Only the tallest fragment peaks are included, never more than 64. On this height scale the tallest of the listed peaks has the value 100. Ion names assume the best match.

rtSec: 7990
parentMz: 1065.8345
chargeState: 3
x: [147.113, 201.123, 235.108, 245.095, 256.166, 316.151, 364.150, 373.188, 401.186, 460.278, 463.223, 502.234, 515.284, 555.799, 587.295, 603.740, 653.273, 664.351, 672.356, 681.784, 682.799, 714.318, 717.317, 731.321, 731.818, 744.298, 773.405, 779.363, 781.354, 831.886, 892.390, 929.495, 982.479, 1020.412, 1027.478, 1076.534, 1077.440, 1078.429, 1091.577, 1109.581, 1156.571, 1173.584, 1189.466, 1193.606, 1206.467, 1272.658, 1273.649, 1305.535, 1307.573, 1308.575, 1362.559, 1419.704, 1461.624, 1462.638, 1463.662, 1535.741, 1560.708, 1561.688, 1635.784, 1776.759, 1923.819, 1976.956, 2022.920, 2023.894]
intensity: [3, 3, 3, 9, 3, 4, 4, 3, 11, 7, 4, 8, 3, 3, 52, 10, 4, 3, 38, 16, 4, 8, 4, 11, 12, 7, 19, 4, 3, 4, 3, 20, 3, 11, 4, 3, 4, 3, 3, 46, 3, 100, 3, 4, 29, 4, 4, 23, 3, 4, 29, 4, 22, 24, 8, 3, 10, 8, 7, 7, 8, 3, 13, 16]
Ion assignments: y1 +K (147.113) | y4 +EAL (460.278) | y6 +PD (672.356) | y7 +T (773.405) | y9 +GV (929.495) | y10 +M[Oxidation] (1076.534) | y11 +P (1173.584) | y11(2+) (587.295) | y12 +V (1272.658) | y13 +F (1419.704) | y15 +TD (1635.784) | b7 (744.298) | b9 +FE (1020.412) | b10 +G (1077.440) | b11 +E (1206.467) | b11(2+) (603.740) | b12 +V (1305.535) | b12(2+) (653.273) | b13 +G (1362.559) | b13(2+) (681.784) | b14 +V (1461.624) | b14(2+) (731.321) | b15 +V (1560.708) | b17 +TD (1776.759) | b18 +F (1923.819) | b19 +V (2022.920) | y11-64 (1109.581) | y11-17 (1156.571) | b2-18 (245.095) | a2 (235.108) | VT internal (201.123) | VGV internal (256.166) | VTD internal (316.151) | TDF internal (364.150) | VPM[Oxidation]G internal (401.186) | PM[Oxidation]GVT internal (502.234) | b14(2+) iso1 (731.818) | b14 iso1 (1462.638)
Rank 1: DFAHGTDFEGEVGVVTDFVPM[Oxidation]GVTPDEALK [99%]
Precursor error: +2.0 ppm
Cleavages seen: 17 of 29
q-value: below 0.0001
Observed mass: 3194.482 Da
Order not shown by the fragments: D1-D7, F8-E9, T16-D17, G22-V23, P25-D26, E27-L29

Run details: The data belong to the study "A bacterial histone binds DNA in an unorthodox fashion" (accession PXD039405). Sample details: organism: Bdellovibrio bacteriovorus; material: cells; extract: whole cell extract; method: Q Exactive, HCD, 120 min gradient. Proteins were cut into peptides with trypsin. Ion dissociation was performed by HCD.